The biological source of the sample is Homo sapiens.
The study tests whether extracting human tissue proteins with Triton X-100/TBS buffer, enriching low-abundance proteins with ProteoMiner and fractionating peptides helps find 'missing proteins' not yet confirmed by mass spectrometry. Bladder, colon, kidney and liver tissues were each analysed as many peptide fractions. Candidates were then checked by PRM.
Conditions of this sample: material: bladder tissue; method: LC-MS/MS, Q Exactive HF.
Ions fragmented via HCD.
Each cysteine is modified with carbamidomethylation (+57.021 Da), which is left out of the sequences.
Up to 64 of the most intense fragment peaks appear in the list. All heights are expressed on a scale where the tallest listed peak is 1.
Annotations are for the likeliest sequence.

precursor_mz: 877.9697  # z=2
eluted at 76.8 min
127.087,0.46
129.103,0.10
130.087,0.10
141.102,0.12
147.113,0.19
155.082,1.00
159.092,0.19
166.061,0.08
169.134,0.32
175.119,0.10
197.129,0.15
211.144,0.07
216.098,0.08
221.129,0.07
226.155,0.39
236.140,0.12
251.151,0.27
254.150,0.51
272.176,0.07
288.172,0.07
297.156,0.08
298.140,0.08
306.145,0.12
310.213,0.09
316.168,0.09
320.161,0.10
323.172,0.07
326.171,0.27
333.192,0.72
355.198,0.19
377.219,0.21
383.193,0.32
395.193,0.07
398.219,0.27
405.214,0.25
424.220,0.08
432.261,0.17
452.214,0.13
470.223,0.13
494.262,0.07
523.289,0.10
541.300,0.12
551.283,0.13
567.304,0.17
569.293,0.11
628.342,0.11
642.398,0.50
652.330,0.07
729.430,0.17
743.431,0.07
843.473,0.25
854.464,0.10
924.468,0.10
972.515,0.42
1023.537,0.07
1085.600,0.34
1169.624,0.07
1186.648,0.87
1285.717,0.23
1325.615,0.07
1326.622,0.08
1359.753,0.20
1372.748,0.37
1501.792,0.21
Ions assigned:
147.113	y1
333.192	y2
432.261	y3
642.398	y5
729.430	y6
843.473	y7
972.515	y8
1085.600	y9
1186.648	y10
1285.717	y11
1372.748	y12
1501.792	y13
155.082	b2
254.150	b3
383.193	b4
470.223	b5
569.293	b6
129.103	y1-H2O
130.087	y1-NH3
316.168	y2-NH3
1169.624	y10-NH3
236.140	b3-H2O
452.214	b5-H2O
551.283	b6-H2O
652.330	b7-H2O
127.087	a2
226.155	a3
355.198	a4
541.300	a6
169.134	PV-CO internal
197.129	PV internal
211.144	PL internal
310.213	PLV internal
326.171	PVE internal
159.092	Imm-W
Peptide matches:
  GPVESVTLENSPLVWK	very high
Modifications: none | Calculated mass: 1753.9251 Da | Precursor error: -0.1 ppm | Explained intensity: 74% | Source protein: Striatin-4 (STRN4, Q9NRL3) | Protein positions: 157-172 | Observed mass: 1753.925 Da